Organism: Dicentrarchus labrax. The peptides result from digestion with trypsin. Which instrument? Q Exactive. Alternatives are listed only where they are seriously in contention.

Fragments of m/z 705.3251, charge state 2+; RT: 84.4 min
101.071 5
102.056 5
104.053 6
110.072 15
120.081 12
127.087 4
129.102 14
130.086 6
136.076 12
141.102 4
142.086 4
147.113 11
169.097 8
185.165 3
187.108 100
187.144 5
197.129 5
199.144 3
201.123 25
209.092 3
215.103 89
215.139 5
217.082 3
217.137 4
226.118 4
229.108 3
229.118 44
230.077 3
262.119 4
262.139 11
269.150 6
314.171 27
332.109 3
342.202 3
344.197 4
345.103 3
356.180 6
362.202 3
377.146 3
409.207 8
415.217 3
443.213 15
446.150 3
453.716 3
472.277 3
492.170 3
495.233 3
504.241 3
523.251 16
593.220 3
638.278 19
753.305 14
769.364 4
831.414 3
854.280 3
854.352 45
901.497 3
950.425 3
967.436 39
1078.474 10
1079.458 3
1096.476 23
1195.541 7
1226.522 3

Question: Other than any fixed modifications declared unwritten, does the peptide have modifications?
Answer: Negative.

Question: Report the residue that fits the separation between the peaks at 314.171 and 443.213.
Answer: Between the peaks lies a gap of 129.042, matching glutamate (E), for which the residue mass is 129.043.

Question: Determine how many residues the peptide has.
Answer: 12 residues long.

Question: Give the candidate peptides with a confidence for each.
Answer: DVVELTDDNFDK [99%]

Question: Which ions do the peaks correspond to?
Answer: 102.056 = immonium E; 120.081 = immonium F; 129.102 = y1-H2O; 130.086 = y1-NH3; 147.113 = y1; 187.108 = a2; 187.144 = internal-LT-CO; 197.129 = internal-LT-H2O; 199.144 = internal-VV; 201.123 = internal-VE-CO; 215.103 = b2; 215.139 = internal-LT; 217.082 = internal-TD; 229.118 = internal-VE; 230.077 = internal-DN; 262.119 = internal-NF; 262.139 = y2; 314.171 = b3; 332.109 = internal-TDD; 342.202 = internal-VEL; 345.103 = internal-DDN; 377.146 = internal-DNF; 409.207 = y3; 415.217 = a4; 443.213 = b4; 446.150 = internal-TDDN; 492.170 = internal-DDNF; 523.251 = y4; 638.278 = y5; 753.305 = y6; 854.352 = y7; 967.436 = y8; 1078.474 = y9-H2O; 1079.458 = y9-NH3; 1096.476 = y9; 1195.541 = y10

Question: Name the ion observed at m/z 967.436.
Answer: m/z 967.436 is y8: the last 8 residues (LTDDNFDK), charge 1+.

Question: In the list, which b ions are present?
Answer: b2, b3 and b4.

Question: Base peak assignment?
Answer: The ion at m/z 187.108 is a2, corresponding to the first 2 residues (DV), charge 1+, minus CO.